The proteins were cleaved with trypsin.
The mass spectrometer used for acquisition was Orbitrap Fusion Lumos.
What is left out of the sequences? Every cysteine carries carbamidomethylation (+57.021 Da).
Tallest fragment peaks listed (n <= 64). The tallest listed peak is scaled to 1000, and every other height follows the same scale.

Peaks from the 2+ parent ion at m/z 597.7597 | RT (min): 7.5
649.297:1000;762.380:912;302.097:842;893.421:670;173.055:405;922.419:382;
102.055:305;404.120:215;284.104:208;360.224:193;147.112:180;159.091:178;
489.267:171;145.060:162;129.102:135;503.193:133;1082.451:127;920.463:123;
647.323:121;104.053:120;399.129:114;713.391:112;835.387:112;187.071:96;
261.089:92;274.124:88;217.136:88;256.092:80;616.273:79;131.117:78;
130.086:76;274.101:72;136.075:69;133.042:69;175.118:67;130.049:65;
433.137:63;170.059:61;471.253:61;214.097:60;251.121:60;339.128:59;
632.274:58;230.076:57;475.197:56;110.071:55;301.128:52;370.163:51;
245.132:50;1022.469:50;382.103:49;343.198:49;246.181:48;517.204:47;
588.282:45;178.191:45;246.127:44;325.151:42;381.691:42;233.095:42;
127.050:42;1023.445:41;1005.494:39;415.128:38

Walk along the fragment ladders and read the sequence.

A neutral mass of 1193.505 Da follows from the precursor at m/z 597.7597 with charge 2+.

y series, read from the C-terminus, beginning at water plus a proton (19.018):
y1 147.112: +128.094 = K
y2 246.181: +99.069 = V
y3 360.224: +114.043 = N
y4 489.267: +129.043 = E
y5 649.297: +160.030 = C(+57.02)
y6 762.380: +113.083 = L/I
y7 893.421: +131.041 = M
y8 1022.469: +129.048 = E
Beyond the last y ion, up to the whole peptide (MH+): 172.04 = a gap that may be D + G (this step gives no order)

The b-ion series, read from the N-terminus, with a start of 1.007 (one proton):
b2 173.055: +172.048 = a gap that may be D + G (this step gives no order)
b3 302.097: +129.042 = E
b4 433.137: +131.040 = M

That gives [172.048 Da]EMLCENVK; these steps do not settle the rest. I and L are not distinguished.

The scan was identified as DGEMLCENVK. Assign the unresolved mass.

The gap of 172.048 is DG, calculated 172.048.
Total: 1193.506 Da calculated, 1193.505 Da from the precursor.

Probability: 99%
Peak assignments: Imm-E = 102.06 | Imm-M = 104.05 | y1-H2O = 129.10 | y1-NH3 = 130.09 | Imm-C(cam) = 133.04 | a2 = 145.06 | y1 = 147.11 | b2 = 173.06 | GE internal = 187.07 | ML-CO internal = 217.14 | EM-CO internal = 233.10 | ML internal = 245.13 | LC-CO internal = 246.13 | y2 = 246.18 | EM internal = 261.09 | a3 = 274.10 | LC internal = 274.12 | b3 = 302.10 | y5(2+) = 325.15 | y3-NH3 = 343.20 | y3 = 360.22 | y6(2+) = 381.69 | CEN internal = 404.12 | b4-H2O = 415.13 | b4 = 433.14 | y4-H2O = 471.25 | y4 = 489.27 | CENV internal = 503.19 | LCEN internal = 517.20 | y5-NH3 = 632.27 | y5 = 649.30 | y6 = 762.38 | y7 = 893.42 | y8 = 1022.47